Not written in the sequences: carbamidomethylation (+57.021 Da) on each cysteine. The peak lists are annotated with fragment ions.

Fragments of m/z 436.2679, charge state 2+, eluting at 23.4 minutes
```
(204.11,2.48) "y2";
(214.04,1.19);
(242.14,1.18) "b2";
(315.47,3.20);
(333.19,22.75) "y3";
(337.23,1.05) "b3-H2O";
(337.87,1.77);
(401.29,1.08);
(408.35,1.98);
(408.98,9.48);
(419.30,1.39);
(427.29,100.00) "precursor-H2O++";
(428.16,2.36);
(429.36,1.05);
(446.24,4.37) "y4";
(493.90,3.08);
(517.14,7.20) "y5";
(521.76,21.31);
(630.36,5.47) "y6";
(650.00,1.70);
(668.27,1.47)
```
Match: QLIAIEGK (99%)
Formula: C39H70N10O12; Theoretical neutral mass: 870.5175 Da; Mass error: +4.3 ppm; Explained intensity: 74%; Bonds covered: 5 of 7; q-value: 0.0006; From protein: 3-deoxy-D-arabinoheptulosonate-7-phosphate synthase (C8U37_10596, A0A2T5IN00); Residues: 328-335; Observed mass: 870.521 Da; Order not fixed by the main ion series: Q1-L2, G7-K8

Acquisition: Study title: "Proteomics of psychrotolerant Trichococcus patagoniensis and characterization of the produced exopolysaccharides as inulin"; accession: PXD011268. The origin of the sample is Trichococcus patagoniensis. Proteins were digested with trypsin. For these measurements the instrument was LTQ Orbitrap and fragmentation was done by CID. Expect fragment mass errors of up to 0.5 m/z.